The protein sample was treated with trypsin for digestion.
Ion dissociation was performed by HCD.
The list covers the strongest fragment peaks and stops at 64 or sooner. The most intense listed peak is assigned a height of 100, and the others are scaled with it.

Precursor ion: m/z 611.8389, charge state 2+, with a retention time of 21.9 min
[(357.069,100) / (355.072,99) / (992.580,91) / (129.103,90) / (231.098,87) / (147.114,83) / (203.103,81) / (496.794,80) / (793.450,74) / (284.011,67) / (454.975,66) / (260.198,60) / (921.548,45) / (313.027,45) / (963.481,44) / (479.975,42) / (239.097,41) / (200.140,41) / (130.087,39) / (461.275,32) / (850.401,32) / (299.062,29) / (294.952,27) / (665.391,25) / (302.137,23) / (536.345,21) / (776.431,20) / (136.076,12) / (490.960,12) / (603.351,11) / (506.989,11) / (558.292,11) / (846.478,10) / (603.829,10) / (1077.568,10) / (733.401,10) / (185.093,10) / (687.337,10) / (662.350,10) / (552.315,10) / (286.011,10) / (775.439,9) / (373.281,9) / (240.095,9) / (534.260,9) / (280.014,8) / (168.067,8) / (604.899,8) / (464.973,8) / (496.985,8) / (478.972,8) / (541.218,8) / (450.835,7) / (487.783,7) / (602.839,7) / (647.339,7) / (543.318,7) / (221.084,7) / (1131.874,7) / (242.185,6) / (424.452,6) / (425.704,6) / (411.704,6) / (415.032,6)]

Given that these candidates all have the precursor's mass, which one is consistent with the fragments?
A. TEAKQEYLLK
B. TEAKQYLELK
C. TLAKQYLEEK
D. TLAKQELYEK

Answer: A

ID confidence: 99%
What each peak is:
147.114 → y1
260.198 → y2
373.281 → y3
536.345 → y4
665.391 → y5
793.450 → y6
921.548 → y7
461.275 → y7^2+
992.580 → y8
496.794 → y8^2+
231.098 → b2
302.137 → b3
558.292 → b5
687.337 → b6
850.401 → b7
425.704 → b7^2+
963.481 → b8
129.103 → y1-H2O
130.087 → y1-NH3
242.185 → y2-H2O
775.439 → y6-H2O
776.431 → y6-NH3
487.783 → y8-H2O^2+
552.315 → y9-H2O^2+
203.103 → a2
602.839 → prec-H2O^2+
200.140 → AK internal
534.260 → QEYL internal
136.076 → immonium Y